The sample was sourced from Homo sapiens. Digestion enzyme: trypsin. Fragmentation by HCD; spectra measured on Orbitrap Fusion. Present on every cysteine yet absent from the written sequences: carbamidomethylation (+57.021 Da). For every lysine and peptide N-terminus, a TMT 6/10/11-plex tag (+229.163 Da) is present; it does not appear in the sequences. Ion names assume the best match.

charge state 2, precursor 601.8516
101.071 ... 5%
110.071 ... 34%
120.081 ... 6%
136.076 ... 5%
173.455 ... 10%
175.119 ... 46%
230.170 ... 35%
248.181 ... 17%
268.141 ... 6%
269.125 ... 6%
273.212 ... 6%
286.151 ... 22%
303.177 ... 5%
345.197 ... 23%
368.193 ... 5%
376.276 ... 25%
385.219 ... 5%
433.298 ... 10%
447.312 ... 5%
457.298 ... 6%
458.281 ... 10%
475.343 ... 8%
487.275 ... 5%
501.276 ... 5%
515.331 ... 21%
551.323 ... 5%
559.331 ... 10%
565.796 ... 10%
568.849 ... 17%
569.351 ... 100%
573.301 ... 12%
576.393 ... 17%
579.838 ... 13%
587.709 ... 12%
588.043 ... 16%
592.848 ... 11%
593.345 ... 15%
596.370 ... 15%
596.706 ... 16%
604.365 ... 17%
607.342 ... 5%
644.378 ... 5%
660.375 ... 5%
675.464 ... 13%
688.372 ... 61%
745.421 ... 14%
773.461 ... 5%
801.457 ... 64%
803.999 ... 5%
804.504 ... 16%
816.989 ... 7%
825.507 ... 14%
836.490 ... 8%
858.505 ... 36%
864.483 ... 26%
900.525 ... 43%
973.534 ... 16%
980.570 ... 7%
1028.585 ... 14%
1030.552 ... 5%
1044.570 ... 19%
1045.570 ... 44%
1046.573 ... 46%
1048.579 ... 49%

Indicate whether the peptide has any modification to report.
Negative.

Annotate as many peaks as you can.
175.119 [y1 +R], 303.177 [y2 +Q], 515.331 [y4 +LV], 644.378 [y5 +E], 745.421 [y6 +T], 858.505 [y7 +L], 345.197 [b1 +D], 458.281 [b2 +L], 559.331 [b3 +T], 688.372 [b4 +E], 801.457 [b5 +L], 900.525 [b6 +V], 1028.585 [b7 +Q], 286.151 [y2-NH3], 385.219 [y3-NH3], 660.375 [a4], 773.461 [a5], 592.848 [parent-H2O^2+], 101.071 [Imm-Q], 230.170 [cleaved tag], 593.345 [parent-H2O^2+ M+1]

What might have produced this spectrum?
  DLTELVQR | almost certain, 99%

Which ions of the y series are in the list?
y1, y2, y4, y5, y6 and y7.